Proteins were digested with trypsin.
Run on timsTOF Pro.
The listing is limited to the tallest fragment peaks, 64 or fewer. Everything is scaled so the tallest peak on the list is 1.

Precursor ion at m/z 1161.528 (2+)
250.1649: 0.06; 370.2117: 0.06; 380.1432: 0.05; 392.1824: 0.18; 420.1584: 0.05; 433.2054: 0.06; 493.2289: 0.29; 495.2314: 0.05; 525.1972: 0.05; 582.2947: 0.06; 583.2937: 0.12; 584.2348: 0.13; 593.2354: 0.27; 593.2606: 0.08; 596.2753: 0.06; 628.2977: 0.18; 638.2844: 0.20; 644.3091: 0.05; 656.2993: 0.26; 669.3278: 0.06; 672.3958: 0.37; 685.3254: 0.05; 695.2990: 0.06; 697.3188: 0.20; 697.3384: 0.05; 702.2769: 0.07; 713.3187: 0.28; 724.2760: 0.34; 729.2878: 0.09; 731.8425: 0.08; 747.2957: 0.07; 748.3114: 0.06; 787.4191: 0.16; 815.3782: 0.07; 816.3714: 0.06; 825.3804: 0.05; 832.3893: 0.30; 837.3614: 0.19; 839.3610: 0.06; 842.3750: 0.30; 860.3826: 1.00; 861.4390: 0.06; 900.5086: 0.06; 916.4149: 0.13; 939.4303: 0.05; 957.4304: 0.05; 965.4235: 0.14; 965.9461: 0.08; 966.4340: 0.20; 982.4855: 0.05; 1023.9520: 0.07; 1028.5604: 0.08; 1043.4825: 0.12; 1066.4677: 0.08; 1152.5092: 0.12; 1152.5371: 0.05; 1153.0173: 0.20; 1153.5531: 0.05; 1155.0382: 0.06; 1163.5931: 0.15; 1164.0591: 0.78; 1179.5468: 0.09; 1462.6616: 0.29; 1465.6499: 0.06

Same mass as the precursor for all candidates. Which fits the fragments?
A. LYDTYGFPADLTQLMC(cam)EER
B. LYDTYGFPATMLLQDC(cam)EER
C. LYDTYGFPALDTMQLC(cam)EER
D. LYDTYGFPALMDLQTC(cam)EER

Answer: A (LYDTYGFPADLTQLMC(cam)EER). How many b and y ions match? 16 for A, 11 for B, 13 for C and 11 for D.

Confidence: 99%
Annotated peaks:
| m/z | ion |
|---|---|
| 380.1432 | int(YDT) |
| 392.1824 | b3 |
| 433.2054 | y3 |
| 493.2289 | b4 |
| 593.2354 | y4 |
| 628.2977 | a5 |
| 638.2844 | b5-18 |
| 656.2993 | b5 |
| 685.3254 | a6 |
| 695.2990 | b6-18 |
| 713.3187 | b6 |
| 724.2760 | y5 |
| 731.8425 | y12^2+ |
| 825.3804 | y14-17^2+ |
| 832.3893 | a7 |
| 837.3614 | y6 |
| 842.3750 | b7-18 |
| 860.3826 | b7 |
| 939.4303 | b8-18 |
| 957.4304 | b8 |
| 965.4235 | y7 |
| 965.9461 | y16^2+ |
| 1066.4677 | y8 |
| 1152.5092 | precursor-18^2+ |
| 1153.0173 | precursor-17^2+ |
| 1179.5468 | y9 |
| 1462.6616 | y12 |